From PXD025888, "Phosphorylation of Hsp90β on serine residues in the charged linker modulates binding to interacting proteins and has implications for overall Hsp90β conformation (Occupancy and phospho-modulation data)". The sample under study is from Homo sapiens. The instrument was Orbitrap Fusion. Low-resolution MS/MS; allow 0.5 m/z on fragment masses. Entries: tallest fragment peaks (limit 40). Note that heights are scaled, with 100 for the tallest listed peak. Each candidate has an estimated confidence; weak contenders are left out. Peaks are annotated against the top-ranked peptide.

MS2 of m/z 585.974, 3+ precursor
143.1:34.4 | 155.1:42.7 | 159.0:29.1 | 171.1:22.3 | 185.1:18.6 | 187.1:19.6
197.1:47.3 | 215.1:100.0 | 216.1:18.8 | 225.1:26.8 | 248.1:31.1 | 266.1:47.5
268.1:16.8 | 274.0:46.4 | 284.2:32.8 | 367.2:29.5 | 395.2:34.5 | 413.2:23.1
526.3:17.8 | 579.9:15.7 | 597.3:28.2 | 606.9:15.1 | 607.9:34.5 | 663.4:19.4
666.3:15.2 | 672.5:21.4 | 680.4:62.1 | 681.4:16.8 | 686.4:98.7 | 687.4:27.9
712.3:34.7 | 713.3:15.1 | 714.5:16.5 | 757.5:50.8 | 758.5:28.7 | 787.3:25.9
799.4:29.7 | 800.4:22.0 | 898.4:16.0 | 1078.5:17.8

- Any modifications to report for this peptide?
  Yes, namely a heavy SILAC label on K6, a heavy SILAC label on K9 and a heavy SILAC label on K15.

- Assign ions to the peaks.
  y1 = 155.1, y2 = 284.2, y4 = 526.3, y5 = 597.3, y6 = 712.3, y9 = 1078.5, y10++ = 607.9, y13++ = 757.5, y2-H2O = 266.1, b2-H2O = 225.1, b11-H2O++ = 606.9, a2 = 215.1, b4-H2O or y3-H2O = 395.2, y3 or b4 = 413.2, b12-H2O++ or y11-H2O++ = 663.4, y11++ or b12++ = 672.5, y6 isotope = 713.3

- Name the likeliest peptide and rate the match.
  ELGLEK(+8)DDK(+8)DAIEEK(+8), 0.99

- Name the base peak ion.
  m/z 215.1 is a2: the first 2 residues (EL), charge 1+, minus CO.